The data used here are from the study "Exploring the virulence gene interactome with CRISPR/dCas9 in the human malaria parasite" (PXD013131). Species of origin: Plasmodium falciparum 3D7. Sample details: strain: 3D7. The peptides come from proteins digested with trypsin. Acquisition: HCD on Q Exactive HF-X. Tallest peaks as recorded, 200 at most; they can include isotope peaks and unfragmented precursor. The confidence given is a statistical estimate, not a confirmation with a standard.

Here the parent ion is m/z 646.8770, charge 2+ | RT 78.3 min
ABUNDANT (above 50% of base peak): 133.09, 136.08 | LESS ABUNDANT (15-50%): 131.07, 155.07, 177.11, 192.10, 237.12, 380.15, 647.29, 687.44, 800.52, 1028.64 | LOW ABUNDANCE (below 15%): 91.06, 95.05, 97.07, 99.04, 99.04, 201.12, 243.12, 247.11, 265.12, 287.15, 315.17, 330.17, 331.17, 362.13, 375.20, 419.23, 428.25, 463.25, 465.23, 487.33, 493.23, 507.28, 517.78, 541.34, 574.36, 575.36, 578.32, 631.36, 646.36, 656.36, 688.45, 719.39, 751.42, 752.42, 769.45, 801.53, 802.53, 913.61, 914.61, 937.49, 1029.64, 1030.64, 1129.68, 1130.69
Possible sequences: {"YTDILISNILK": 0.99}
Calculated monoisotopic mass: 1291.7388 Da
Error: +0.5 ppm
Explained intensity: 50%
Cleavages seen: 7 of 10
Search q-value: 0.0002
Protein match: Uncharacterized protein (PF3D7_1352400, A0A5K1K907)
Protein positions: 478-488
Neutral mass: 1291.739 Da
Fragment assignments:
y4	487.33
y5	574.36
y6	687.44
y7	800.52
y8	913.61
y9	1028.64
y10	1129.68
b2	265.12
b3	380.15
b4	493.23
b6	719.39
b2-18	247.11
b3-18	362.13
a2	237.12
a4	465.23
internal IS	201.12
internal ISN	315.17
internal TDI	330.17
internal LISN	428.25
imm Y	136.08
y5 M+1	575.36
y6 M+1	688.45
y7 M+1	801.53
y7 M+2	802.53
y8 M+1	914.61
y9 M+1	1029.64
y9 M+2	1030.64
y10 M+1	1130.69